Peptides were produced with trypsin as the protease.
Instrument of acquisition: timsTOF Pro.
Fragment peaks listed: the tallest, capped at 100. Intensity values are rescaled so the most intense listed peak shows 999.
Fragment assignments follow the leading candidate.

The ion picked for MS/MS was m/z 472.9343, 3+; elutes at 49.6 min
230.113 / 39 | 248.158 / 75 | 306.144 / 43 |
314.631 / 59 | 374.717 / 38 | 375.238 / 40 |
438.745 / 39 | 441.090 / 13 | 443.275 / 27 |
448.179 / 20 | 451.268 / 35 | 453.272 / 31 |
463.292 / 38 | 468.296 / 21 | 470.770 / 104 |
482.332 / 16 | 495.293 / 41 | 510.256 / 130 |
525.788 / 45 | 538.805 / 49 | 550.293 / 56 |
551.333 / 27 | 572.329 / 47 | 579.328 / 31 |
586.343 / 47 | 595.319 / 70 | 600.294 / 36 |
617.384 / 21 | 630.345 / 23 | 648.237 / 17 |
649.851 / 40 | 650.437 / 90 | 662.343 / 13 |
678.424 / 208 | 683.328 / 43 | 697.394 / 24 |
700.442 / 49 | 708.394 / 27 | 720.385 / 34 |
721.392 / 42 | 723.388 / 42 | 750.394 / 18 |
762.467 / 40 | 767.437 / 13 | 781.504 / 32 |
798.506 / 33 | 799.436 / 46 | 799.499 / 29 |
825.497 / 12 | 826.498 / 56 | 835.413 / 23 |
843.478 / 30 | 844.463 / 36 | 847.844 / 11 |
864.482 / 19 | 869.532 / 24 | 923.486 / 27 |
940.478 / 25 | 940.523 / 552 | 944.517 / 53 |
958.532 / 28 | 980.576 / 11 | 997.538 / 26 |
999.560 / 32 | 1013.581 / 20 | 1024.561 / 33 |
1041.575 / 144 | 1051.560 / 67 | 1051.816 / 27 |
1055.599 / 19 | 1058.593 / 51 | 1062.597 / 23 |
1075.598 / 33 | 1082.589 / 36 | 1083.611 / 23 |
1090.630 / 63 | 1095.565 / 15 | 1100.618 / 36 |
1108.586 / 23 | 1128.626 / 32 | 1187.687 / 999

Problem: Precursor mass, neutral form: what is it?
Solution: With 1.00728 as the proton mass, (m/z − 1.00728) × 3 = 1415.781 Da.

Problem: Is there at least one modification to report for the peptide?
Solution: No, nothing to report.

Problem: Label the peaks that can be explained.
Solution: y2 at 248.158, y4 at 510.256, y6 at 720.385, y7 2+ at 438.745, y8 2+ at 495.293, y9 at 1090.630, y10 at 1187.687, b2 at 230.113, b6 at 697.394, y11-NH3 2+ at 649.851, PTIRPI internal at 678.424

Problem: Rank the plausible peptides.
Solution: {"TQPTIRPIFDTK": 0.99}

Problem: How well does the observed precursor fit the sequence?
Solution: Referenced to the computed m/z of 472.9330, the error is +2.7 ppm.

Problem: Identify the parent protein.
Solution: Quinol:cytochrome c oxidoreductase iron-sulfur protein (SAMN05444388_101280, A0A1M5G6W1), residues 471 to 482.

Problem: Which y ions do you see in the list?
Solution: y2, y4, y6, y7, y8, y9 and y10.